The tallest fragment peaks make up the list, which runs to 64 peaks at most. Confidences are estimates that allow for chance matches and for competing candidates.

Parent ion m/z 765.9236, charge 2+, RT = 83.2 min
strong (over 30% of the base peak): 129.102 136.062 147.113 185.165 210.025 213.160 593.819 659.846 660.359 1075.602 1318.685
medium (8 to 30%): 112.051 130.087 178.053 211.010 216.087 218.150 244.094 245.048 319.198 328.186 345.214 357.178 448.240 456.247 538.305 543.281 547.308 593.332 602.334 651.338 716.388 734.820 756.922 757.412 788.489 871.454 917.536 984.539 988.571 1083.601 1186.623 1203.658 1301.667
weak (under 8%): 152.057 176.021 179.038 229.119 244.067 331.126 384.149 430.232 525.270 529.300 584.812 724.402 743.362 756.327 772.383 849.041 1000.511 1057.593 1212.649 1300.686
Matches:
- VIDQSAEKIVETAK: 99%
Mods: none; Formula: C66H115N17O24; Mass error: +1.7 ppm; Matched intensity: 74%; Cleavages seen: 13 of 13; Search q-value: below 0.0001; From protein: Small ribosomal subunit protein uS10 (rpsJ, Q931G5); Taxon: Staphylococcus aureus; Residues the ladder does not order: none
Peak labels: 185.165 a2; 659.846 y12^2; 1318.685 y12; 1075.602 y10; 213.160 b2; 147.113 y1; 129.102 y1-H2O; 593.819 y11-NH3^2; 716.388 y13^2; 319.198 y3; 988.571 y9; 917.536 y8; 602.334 y11^2; 547.308 y5; 788.489 y7; 218.150 y2; 448.240 y4; 328.186 b3; 244.094 int DQ; 593.332 y11-H2O^2; 130.087 y1-NH3; 756.922 prec-H2O^2; 1203.658 y11; 357.178 int IDQ; 757.412 prec-NH3^2; 1083.601 b10; 984.539 b9; 456.247 b4; 1186.623 y11-NH3; 538.305 y10^2; 871.454 b8; 1301.667 y12-NH3; 651.338 y12-NH3^2; 543.281 b5; 1212.649 b11; 529.300 y5-H2O; 1057.593 y10-H2O; 331.126 int DQS; 1300.686 y12-H2O; 525.270 b5-H2O; 430.232 y4-H2O; 229.119 int ID; 743.362 b7

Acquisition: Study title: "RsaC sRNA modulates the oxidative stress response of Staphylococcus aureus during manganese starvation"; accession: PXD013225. Sample source (organism): Staphylococcus aureus. Sample conditions: material: cytoplasmic proteins; method: label-free nanoLC-MS/MS. The peptides come from proteins digested with trypsin.